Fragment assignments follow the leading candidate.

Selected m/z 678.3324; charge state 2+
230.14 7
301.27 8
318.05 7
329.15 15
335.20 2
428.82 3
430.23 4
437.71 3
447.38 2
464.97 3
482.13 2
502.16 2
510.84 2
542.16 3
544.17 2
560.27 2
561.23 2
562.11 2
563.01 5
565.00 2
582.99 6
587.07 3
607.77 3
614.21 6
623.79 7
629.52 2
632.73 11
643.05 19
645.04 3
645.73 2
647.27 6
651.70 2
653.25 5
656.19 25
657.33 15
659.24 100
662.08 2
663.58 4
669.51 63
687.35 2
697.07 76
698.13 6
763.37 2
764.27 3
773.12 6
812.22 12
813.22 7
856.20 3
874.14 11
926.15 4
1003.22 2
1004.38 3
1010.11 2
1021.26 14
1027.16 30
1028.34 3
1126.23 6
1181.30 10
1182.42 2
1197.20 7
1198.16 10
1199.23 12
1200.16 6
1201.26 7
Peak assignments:
m/z 582.99: y4
m/z 697.07: y5 +N
m/z 812.22: y6 +D
m/z 926.15: y7 +N
m/z 1027.16: y8 +T
m/z 329.15: b1 +(tmt)-V
m/z 430.23: b2 +T
m/z 544.17: b3 +N
m/z 659.24: b4 +D
m/z 773.12: b5 +N
m/z 874.14: b6 +T
m/z 1021.26: b7 +F
m/z 1181.30: b8 +C(cam)
m/z 318.05: y2-17
m/z 464.97: y3-17
m/z 565.00: y4-18
m/z 856.20: b6-18
m/z 1004.38: b7-17
m/z 301.27: a1
m/z 669.51: precursor-18^2
m/z 698.13: y5+i
m/z 813.22: y6+i
m/z 1028.34: y8+i
m/z 1182.42: b8+i
Best hit: (tmt)-VTNDNTFC(cam)R
Probability correct: 99%
Calculated mass: 1354.6502 Da; Precursor mass error: +0.0 ppm; Intensity explained: 65%; Cleavages seen: 8 of 8; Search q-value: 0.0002; Species: Mus musculus

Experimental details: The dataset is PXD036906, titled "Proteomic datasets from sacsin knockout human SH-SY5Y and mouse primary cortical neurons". The specimen is from Mus musculus. Proteins were digested with trypsin. MS2 fragmentation method: CID. MS2 resolution: low (0.5 m/z tolerance).